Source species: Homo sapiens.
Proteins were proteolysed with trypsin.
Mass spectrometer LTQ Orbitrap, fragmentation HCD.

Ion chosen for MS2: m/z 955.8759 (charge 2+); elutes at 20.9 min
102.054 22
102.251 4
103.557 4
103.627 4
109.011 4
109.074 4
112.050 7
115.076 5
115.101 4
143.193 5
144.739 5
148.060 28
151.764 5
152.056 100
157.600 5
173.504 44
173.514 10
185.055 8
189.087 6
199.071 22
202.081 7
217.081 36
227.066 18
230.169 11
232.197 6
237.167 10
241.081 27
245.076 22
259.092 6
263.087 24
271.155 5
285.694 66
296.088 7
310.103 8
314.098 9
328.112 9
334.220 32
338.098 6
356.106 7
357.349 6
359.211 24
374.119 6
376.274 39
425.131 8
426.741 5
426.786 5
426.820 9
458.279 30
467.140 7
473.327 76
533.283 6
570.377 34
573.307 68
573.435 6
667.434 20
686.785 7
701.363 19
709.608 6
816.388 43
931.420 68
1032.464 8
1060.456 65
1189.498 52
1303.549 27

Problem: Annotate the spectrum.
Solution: 102.054: imm(E) | 148.060: y1 | 230.169: tag ion | 245.076: y2-18 | 263.087: y2 | 359.211: b1 | 374.119: y3-18 | 458.279: b2 | 573.307: b3 | 701.363: b4 | 816.388: b5 | 931.420: b6 | 1032.464: a7 | 1060.456: b7 | 1189.498: b8 | 1303.549: b9

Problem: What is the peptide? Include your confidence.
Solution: [TMT6plex]-EVDQDDEENSEEDE [very strong]

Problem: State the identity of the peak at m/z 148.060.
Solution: The identity of the m/z 148.060 peak is y1: the last residue (E), charge 1+.

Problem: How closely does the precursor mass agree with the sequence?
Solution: Error -0.8 ppm vs. calculated m/z 955.8767.

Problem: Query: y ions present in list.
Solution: y1 and y2.

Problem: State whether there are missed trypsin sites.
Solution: Zero missed sites.